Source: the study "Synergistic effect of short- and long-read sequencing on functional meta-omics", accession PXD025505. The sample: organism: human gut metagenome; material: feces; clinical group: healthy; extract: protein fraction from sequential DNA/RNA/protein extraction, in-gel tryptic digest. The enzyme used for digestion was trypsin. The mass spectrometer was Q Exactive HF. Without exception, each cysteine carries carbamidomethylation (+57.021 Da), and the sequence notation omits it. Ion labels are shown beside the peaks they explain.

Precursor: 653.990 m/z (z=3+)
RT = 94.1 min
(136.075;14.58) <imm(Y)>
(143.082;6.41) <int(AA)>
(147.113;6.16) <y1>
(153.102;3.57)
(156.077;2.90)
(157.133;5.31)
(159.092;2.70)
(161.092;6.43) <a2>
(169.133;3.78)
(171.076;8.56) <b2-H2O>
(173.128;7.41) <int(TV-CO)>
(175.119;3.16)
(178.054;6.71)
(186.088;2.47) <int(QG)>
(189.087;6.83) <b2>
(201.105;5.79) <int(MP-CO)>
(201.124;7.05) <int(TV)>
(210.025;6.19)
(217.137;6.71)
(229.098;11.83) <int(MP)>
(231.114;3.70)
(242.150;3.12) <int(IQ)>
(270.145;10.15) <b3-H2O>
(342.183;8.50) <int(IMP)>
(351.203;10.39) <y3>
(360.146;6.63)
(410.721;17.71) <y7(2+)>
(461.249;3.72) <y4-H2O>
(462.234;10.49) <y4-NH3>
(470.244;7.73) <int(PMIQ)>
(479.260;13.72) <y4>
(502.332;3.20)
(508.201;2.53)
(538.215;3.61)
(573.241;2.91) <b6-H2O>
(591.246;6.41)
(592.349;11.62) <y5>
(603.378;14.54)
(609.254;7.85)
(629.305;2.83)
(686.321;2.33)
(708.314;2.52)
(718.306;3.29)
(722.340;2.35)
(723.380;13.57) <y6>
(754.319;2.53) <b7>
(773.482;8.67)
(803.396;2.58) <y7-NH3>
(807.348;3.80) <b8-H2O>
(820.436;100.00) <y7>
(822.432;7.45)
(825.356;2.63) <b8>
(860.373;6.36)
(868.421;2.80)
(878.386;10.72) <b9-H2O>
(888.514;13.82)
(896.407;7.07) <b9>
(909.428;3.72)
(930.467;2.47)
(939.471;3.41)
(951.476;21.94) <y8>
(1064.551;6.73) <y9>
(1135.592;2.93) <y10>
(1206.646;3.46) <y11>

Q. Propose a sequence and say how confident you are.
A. STVTSDYAAIMPMIQGFK
Match probability: 99%
Runners-up: none in contention

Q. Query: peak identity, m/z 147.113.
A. You are looking at y1 at m/z 147.113, which corresponds to the last residue (K), charge 1+.

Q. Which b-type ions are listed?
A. b2, b7, b8 and b9.

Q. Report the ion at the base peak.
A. m/z 820.436, ion y7, the last 7 residues (PMIQGFK), charge 1+.

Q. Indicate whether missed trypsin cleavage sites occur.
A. Missed sites: 0.